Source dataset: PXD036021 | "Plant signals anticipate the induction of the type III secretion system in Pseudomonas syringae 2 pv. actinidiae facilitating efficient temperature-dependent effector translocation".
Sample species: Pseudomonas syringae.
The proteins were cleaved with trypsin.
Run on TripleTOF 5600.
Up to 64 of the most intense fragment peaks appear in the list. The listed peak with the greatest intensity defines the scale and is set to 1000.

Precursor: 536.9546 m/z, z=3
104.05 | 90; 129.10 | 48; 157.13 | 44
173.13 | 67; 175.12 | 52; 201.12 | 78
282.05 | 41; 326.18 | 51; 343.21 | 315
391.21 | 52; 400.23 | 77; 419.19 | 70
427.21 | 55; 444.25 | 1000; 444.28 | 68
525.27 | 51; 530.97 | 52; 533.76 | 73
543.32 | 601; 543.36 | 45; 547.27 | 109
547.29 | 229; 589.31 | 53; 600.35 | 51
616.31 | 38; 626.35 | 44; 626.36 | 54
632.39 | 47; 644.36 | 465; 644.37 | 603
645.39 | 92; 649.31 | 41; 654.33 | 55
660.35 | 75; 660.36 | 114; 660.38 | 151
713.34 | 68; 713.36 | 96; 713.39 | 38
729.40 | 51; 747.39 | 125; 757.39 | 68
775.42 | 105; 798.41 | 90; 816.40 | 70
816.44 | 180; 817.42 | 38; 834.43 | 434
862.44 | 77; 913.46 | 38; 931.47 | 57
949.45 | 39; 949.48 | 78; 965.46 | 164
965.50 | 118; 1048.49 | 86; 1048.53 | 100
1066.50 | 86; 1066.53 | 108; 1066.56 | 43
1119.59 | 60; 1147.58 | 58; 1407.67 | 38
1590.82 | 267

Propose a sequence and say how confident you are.
KFDGVISSMTVTPAR
Estimated confidence: 99%
Other contenders: n/a

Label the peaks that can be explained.
imm M (104.05) | internal IS-CO (173.13) | y1 (175.12) | internal IS (201.12) | y3-NH3 (326.18) | y3 (343.21) | internal FDGV (419.19) | y4 (444.25) | b10^2+ (533.76) | y5 (543.32) | b5 (547.29) | y6-H2O (626.36) | y6 (644.37) | b6 (660.36) | b7-H2O (729.40) | b7 (747.39) | y7-H2O (757.39) | y7 (775.42) | b8-H2O (816.44) | b8-NH3 (817.42) | b8 (834.43) | y8 (862.44) | y9-H2O (931.47) | y9 (949.48) | b9 (965.46) | b10-H2O (1048.53) | b10 (1066.53) | b11-H2O (1147.58)

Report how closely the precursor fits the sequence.
Referenced to the computed m/z of 536.9520, the error is +4.9 ppm.